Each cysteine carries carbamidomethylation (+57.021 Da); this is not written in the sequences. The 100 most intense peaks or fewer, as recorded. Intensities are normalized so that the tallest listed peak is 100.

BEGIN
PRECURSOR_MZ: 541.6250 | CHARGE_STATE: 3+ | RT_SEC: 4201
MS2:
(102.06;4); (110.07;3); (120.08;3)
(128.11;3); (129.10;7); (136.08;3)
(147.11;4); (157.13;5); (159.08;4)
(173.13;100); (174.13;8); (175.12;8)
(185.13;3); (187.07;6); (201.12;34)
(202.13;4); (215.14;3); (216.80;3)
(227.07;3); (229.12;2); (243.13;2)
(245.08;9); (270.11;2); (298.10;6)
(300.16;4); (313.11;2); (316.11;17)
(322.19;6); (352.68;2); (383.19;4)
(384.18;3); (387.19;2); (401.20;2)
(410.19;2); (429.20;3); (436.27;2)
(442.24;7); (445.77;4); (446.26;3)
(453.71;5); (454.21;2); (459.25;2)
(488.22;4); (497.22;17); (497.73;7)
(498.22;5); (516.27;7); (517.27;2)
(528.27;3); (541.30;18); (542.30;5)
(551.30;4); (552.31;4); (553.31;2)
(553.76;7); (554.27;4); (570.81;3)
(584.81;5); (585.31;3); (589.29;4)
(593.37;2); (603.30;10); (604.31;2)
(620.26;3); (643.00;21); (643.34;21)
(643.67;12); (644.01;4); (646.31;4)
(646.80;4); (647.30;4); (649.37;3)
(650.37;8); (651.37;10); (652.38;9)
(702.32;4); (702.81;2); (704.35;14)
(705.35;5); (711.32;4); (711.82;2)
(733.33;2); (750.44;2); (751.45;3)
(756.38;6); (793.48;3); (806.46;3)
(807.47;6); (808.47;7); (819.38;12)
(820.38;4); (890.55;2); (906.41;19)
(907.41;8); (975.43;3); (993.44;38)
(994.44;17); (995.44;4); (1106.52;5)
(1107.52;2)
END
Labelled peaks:
- y1, 147.11
- y5, 593.37
- y7, 793.48
- y8, 890.55
- y8(2+), 445.77
- b6, 646.31
- b7, 733.33
- y1-H2O, 129.10
- imm. E, 102.06
- imm. Y, 136.08
Likeliest peptide: KTEDTASPSIYIGLK
Certainty: strong
Molecular formula: C72H119N17O25
Calculated mass: 1621.8563 Da
Matched intensity: 5%
Backbone bonds with an ion: 5 of 14
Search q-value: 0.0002
Source protein: Tripartite motif-containing protein 16 (Trim16, Q99PP9)
Protein positions: 282-296
Protein's organism: Mus musculus
Observed mass: 1621.853 Da
Apparently also in the isolation window: SLEDALSSDTSGHFR (3+), giving y1 175.12, b2 201.12, y2 322.19, y3 459.25, y5 603.30, y6 704.35, y7 819.38, y8 906.41, y9 993.44, y10 1106.52

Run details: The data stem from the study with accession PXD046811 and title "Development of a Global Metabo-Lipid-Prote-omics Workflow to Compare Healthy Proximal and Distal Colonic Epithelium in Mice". Species sampled: Mus musculus. The peptides result from digestion with trypsin. The peptide ions were fragmented by HCD; the mass spectrometer was Q Exactive HF-X.